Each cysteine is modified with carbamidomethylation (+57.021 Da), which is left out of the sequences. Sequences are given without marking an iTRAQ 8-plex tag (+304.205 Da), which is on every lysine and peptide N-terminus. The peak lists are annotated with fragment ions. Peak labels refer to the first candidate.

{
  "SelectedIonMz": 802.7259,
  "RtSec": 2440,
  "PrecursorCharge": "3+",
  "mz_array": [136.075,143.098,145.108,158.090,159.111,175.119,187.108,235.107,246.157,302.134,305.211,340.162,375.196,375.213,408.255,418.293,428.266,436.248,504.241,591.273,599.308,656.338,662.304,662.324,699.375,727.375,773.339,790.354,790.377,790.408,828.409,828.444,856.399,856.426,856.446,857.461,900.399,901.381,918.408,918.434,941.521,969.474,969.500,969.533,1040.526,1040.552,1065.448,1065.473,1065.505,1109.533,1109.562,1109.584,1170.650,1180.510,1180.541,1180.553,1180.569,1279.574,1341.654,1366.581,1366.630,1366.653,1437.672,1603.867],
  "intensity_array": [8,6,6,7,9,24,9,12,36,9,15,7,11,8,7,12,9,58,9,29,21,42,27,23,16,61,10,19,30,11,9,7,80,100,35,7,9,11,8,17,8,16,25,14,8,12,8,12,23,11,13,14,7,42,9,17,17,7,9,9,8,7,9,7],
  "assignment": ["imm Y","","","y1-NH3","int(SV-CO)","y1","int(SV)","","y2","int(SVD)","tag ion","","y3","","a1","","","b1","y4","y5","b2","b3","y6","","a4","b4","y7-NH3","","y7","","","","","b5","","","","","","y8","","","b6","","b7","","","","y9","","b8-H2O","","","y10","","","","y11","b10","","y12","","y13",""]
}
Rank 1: MYGAELASVDFQQASEEAR, secure, 99%
PTMs: only the fixed ones | Calculated monoisotopic mass: 2405.1476 Da | Precursor error: +3.4 ppm | Intensity explained: 61% | Backbone bonds with an ion: 18 of 18 | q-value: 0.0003 | From protein: Serpin domain-containing protein (SERPINB1, A0ABI7ZJH1) | Residues the ladder does not order: none

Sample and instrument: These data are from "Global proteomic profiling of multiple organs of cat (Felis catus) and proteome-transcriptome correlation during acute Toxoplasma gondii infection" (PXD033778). The sample comes from Felis catus. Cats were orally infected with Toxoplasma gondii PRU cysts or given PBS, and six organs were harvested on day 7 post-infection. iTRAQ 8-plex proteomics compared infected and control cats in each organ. The sample: time: 7 days post-infection. The protein sample was treated with trypsin for digestion. What were the spectra measured on? TripleTOF 5600.